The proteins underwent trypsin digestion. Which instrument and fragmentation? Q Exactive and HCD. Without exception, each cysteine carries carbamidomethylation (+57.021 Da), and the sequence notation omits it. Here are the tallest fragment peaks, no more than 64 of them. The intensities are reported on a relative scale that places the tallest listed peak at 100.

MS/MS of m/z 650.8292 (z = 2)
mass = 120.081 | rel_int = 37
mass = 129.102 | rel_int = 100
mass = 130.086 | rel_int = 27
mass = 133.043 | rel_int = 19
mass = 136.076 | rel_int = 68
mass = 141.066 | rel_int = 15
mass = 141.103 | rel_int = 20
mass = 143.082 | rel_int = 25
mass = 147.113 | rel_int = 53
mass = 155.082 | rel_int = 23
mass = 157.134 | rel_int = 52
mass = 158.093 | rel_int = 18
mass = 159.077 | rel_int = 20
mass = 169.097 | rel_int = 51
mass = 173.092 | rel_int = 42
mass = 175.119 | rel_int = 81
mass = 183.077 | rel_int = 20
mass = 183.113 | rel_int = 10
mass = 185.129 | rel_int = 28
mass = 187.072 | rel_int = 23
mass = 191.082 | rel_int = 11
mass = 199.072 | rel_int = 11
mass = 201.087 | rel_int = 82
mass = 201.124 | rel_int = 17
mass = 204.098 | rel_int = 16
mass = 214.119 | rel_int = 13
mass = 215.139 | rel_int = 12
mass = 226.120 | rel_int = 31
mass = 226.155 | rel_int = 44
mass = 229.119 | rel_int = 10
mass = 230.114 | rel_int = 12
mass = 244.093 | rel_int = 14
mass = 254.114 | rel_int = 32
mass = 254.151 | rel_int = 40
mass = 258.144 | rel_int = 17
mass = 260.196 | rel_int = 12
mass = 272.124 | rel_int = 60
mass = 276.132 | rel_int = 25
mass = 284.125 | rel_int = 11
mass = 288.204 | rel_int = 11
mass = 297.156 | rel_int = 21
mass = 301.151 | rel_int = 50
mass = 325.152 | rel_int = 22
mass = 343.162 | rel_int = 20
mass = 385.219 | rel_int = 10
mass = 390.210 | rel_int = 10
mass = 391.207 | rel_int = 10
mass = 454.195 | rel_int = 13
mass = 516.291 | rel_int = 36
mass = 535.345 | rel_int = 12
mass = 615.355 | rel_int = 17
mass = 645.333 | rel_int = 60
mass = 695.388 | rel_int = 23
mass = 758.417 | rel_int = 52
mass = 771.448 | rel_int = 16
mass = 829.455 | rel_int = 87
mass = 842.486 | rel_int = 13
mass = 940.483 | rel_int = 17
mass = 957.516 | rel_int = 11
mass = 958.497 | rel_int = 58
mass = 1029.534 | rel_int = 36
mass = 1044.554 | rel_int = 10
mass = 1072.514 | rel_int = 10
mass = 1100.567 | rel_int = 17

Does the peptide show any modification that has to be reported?
No reportable modification.

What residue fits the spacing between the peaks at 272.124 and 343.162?
The gap is 71.038, which matches alanine (A), residue mass 71.037.

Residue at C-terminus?
It is arginine (R).

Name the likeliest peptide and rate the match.
  EAAAEAIENNIR - confident

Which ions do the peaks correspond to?
143.082 [internal AA]; 157.134 [internal AI-28]; 158.093 [y1-17]; 173.092 [a2]; 175.119 [y1]; 183.077 [b2-18]; 185.129 [internal AI]; 201.087 [b2]; 214.119 [internal AAA]; 244.093 [internal EN]; 254.114 [b3-18]; 272.124 [b3]; 288.204 [y2]; 325.152 [b4-18]; 343.162 [b4]; 385.219 [y3-17]; 454.195 [b5-18]; 516.291 [y4]; 645.333 [y5]; 758.417 [y6]; 829.455 [y7]; 940.483 [y8-18]; 958.497 [y8]; 1029.534 [y9]; 1100.567 [y10]

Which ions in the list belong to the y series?
y1, y2, y4, y5, y6, y7, y8, y9 and y10.

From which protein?
Type I restriction enzyme endonuclease subunit (hsdR-1, Q73QS7), residues 894 to 905.